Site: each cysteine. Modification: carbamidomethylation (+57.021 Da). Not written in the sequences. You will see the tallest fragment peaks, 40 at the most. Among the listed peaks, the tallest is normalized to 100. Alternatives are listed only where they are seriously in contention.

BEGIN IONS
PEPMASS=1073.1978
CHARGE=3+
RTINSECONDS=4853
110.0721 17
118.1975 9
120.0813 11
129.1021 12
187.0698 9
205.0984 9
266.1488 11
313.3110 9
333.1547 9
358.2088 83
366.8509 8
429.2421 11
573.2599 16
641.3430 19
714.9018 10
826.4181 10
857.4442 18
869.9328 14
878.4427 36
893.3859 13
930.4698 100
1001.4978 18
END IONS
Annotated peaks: 358.21 -> y3 +PNK, 429.24 -> y4 +A, 930.47 -> y9, 1001.50 -> y10 +A, 878.44 -> y17++, 205.10 -> b2 +FG, 333.15 -> b3 +Q, 893.39 -> b9, 129.10 -> y1-H2O, 869.93 -> y17-NH3++, 187.07 -> int EG, 266.15 -> int PPA, 120.08 -> Imm-F
Match: FGQAATMEGIGAIGGTPPAFN(deam)RAAPGAEFAPNK (0.90)
Elemental formula: C143H217N39O44S | Monoisotopic mass: 3216.5662 Da | Error: +1.7 ppm | Matched intensity: 74% | Bonds covered: 8 of 32

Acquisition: The sample material stems from Homo sapiens. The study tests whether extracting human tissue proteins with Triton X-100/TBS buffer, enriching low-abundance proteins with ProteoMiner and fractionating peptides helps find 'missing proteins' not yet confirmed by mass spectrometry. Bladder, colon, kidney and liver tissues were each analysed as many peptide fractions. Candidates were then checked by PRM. Experimental condition: material: kidney tissue; method: LC-MS/MS, Q Exactive HF. The proteins had been digested by trypsin. Fragmentation type: HCD.